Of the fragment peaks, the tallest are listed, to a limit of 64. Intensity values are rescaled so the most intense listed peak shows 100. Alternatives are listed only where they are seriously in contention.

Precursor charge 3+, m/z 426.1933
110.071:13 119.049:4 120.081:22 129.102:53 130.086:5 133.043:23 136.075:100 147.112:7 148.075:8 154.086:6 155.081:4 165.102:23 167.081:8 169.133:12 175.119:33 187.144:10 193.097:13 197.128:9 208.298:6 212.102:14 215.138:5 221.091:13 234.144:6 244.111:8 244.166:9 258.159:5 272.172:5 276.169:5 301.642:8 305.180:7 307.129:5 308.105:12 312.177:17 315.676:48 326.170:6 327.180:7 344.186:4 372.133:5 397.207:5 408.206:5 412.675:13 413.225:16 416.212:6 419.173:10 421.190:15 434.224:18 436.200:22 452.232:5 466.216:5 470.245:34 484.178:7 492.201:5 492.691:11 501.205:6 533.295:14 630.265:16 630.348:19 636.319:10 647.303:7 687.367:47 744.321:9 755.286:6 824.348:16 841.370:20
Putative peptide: KFC(+57.02)PNC(+57.02)GTHR
ID confidence: confident
PTMs: carbamidomethylation on C3 and carbamidomethylation on C6
Chemical formula: C52H81N19O15S2
Theoretical neutral mass: 1275.5601 Da
Precursor error: -1.6 ppm
Bonds covered: 8 of 9
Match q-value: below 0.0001
Protein's organism: Amycolatopsis mediterranei
Residues whose order the peaks leave open: K1-F2
Assigned peaks: 175.119: y1, 312.177: y2, 413.225: y3, 470.245: y4, 744.321: y6, 841.370: y7, 421.190: y7++, 501.205: y8++, 276.169: b2, 436.200: b3, 647.303: b5, 452.232: y4-H2O, 307.129: y5-NH3++, 824.348: y7-NH3, 412.675: y7-NH3++, 492.201: y8-H2O++, 492.691: y8-NH3++, 258.159: b2-H2O, 419.173: b3-NH3, 630.265: b5-NH3, 408.206: a3, 372.133: int(C(+57.02)PN), 110.071: immonium H, 120.081: immonium F, 133.043: immonium C(cam)

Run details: Material from Amycolatopsis mediterranei S699 was analysed. Recorded for this sample: material: cells. Enzyme: trypsin. Acquired on Q Exactive.